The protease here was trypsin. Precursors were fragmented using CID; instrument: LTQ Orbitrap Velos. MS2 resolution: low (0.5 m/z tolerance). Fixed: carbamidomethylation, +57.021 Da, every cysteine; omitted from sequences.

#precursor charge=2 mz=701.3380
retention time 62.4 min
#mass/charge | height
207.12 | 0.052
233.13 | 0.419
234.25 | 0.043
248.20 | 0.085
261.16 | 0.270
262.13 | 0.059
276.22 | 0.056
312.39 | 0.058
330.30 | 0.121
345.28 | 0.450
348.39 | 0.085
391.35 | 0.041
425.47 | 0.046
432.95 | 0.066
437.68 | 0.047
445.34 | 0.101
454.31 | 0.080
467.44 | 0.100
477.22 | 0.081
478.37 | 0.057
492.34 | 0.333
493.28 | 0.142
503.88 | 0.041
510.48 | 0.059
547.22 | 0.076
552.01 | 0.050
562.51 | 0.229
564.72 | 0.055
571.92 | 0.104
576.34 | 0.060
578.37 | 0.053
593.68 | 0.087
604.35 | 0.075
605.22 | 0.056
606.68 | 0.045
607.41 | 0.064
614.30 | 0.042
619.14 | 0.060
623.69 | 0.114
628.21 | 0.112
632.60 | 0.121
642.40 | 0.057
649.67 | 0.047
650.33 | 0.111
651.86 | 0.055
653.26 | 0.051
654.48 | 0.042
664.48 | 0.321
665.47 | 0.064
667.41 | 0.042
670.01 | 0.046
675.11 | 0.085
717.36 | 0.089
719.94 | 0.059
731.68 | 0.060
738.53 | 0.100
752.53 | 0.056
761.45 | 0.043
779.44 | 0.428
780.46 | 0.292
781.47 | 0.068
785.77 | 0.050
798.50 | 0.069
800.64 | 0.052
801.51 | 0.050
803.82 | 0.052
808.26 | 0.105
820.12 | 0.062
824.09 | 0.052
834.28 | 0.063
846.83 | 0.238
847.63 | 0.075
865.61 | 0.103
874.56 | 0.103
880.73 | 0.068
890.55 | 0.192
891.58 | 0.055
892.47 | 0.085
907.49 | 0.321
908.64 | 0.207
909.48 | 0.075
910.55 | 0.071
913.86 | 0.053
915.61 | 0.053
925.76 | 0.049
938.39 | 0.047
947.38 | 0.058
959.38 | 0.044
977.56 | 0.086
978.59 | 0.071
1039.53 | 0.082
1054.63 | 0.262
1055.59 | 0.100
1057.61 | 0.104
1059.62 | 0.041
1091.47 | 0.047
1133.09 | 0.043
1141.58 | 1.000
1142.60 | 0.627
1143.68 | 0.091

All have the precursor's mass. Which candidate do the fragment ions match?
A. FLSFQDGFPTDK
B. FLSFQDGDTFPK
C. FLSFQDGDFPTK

C
Matched b and y ions: 14 for A, 15 for B and 17 for C.

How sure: confident, 99%
Marked peaks: y(10) = 1141.58; y(10) 13C = 1142.60; y(3) = 345.28; y(7) = 779.44; a(2) = 233.13; y(4) = 492.34; y(8) = 907.49; y(6) = 664.48; b(2) = 261.16; y(9) = 1054.63; y(10)-18(2+) = 562.51; y(8) 13C = 908.64; y(4) 13C = 493.28; b(3)-18 = 330.30; b(9) = 1057.61; y(9) 13C = 1055.59; b(6) = 738.53; y(2) = 248.20; b(8)-18 = 892.47; b(3) = 348.39; b(9)-18 = 1039.53; y(8)(2+) = 454.31; y(5) = 607.41; y(6) 13C = 665.47; y(7)-18 = 761.45